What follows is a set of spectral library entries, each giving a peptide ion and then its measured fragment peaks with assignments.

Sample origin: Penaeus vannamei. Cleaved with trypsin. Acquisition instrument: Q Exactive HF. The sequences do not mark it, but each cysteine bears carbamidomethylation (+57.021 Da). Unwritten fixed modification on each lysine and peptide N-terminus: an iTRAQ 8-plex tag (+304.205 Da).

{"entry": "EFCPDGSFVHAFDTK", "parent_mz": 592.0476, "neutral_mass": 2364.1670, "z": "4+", "productMz": [110.07,133.04,141.09,143.10,145.10,147.11,153.11,165.10,185.09,201.18,203.18,205.19,209.10,213.09,219.19,221.19,223.20,270.11,274.12,291.16,299.68,305.21,339.13,357.14,370.67,406.19,406.26,433.25,434.25,451.31,476.21,486.20,504.21,511.78,528.25,542.28,552.36,553.32,563.31,575.28,580.32,581.32,598.35,603.28,650.34,667.39,681.84,706.87,712.34,713.35,714.35,740.34,741.35,764.39,803.91,804.39,811.37,812.39,812.92,814.45,839.41,885.49,1022.55,1320.62], "ab": [15,58,6,3,4,8,8,18,4,8,10,4,6,10,9,10,3,6,4,4,2,7,4,5,7,3,4,5,100,10,6,6,5,11,2,4,18,18,3,5,3,53,6,7,6,8,6,8,4,8,3,7,12,8,3,4,4,3,15,18,6,17,15,3], "assignment": ["imm H","imm C(cam)","","","","","","","PD-28 internal","","","","HA internal","PD internal","","","","PDG internal","","","","","","PDGS internal","","","a(1)","","b(1)","y(1)","","","PDGSF internal","y(6)^2","","y(12)^3","y(2)","a(2)","b(2)-18","","","b(2)","","PDGSFV internal","","y(3)","","y(10)^2","","a(3)","","","b(3)","y(11)^2","y(12)-18^2","y(12)-17^2","","","y(12)^2","y(4)","","y(5)","y(6)",""]}
Estimated confidence: 99%

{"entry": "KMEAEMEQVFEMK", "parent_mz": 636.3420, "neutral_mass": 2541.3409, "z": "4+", "productMz": [101.07,102.06,104.05,110.07,129.07,136.08,141.09,143.10,143.11,145.10,145.11,146.10,147.11,153.11,157.10,158.08,159.09,160.09,161.11,163.10,163.11,175.12,201.18,203.18,219.19,221.19,240.10,249.12,253.08,255.09,259.18,261.09,277.12,287.17,305.21,369.26,418.24,418.29,434.78,450.31,451.32,499.30,534.82,535.33,582.36,585.34,598.84,599.34,664.36,664.86,693.39,711.40,715.38,728.88,729.38,737.90,745.43,779.42,792.91,793.41,816.45,842.95,843.45,858.47], "ab": [16,19,17,10,7,24,7,10,7,15,11,11,7,8,9,16,15,17,6,9,10,10,46,8,52,9,7,11,35,7,17,8,19,7,21,13,7,6,8,7,96,15,16,10,53,7,6,82,6,40,8,30,8,12,71,22,7,19,11,100,6,15,17,22], "assignment": ["imm Q","imm E","imm M","","","","","","","","","","","","","","","","","","","","","","","","","FE-28 internal","","","","ME internal","FE internal","","whole tag","b(1)^2","","","b(2)^2","","y(1)","b(3)^2","b(4)^2","","y(2)","","","b(5)^2","","b(6)^2","y(3)-18","y(3)","","","b(7)^2","","","","","b(8)^2","","b(9)^2","b(9)^2+i","y(4)"]}
Estimated confidence: 99%